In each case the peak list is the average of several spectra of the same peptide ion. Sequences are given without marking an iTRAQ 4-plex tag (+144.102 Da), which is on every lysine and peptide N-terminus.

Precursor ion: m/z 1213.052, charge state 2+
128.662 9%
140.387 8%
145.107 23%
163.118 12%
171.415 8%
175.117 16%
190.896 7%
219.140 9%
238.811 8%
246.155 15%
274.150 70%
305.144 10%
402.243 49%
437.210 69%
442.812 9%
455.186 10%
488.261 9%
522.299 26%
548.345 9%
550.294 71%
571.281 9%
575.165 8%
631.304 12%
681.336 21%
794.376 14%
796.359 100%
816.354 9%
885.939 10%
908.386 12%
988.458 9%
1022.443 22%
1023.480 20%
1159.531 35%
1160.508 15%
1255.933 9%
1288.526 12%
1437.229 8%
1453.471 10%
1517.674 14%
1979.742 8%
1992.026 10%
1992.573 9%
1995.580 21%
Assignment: EYLMDINNEHNNYNDNIR (very strong, 99%)
Chemical formula: C99[13C]3H153N30[15N]O36S | Theoretical neutral mass: 2424.0886 Da | Bonds covered: 14 of 17 | Stretches of unproven order: I6-N7, N14-D15, N16-I17
Annotation:
128.662 9% <unassigned>
140.387 8% <unassigned>
145.107 23% <cleaved tag>
163.118 12% <unassigned>
171.415 8% <unassigned>
175.117 16% <y_1>
190.896 7% <unassigned>
219.140 9% <unassigned>
238.811 8% <unassigned>
246.155 15% <a_1>
274.150 70% <b_1>
305.144 10% <unassigned>
402.243 49% <y_3>
437.210 69% <b_2>
442.812 9% <unassigned>
455.186 10% <unassigned>
488.261 9% <unassigned>
522.299 26% <a_3>
548.345 9% <unassigned>
550.294 71% <b_3>
571.281 9% <unassigned>
575.165 8% <unassigned>
631.304 12% <y_5>
681.336 21% <b_4>
794.376 14% <y_6>
796.359 100% <b_5>
816.354 9% <b_12++>
885.939 10% <unassigned>
908.386 12% <unassigned>
988.458 9% <unassigned>
1022.443 22% <y_8>
1023.480 20% <b_7>
1159.531 35% <y_9>
1160.508 15% <unassigned>
1255.933 9% <unassigned>
1288.526 12% <y_10>
1437.229 8% <unassigned>
1453.471 10% <unassigned>
1517.674 14% <b_11>
1979.742 8% <unassigned>
1992.026 10% <unassigned>
1992.573 9% <unassigned>
1995.580 21% <unassigned>

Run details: The biological source of the sample is Plasmodium falciparum. The fragmentation method was HCD.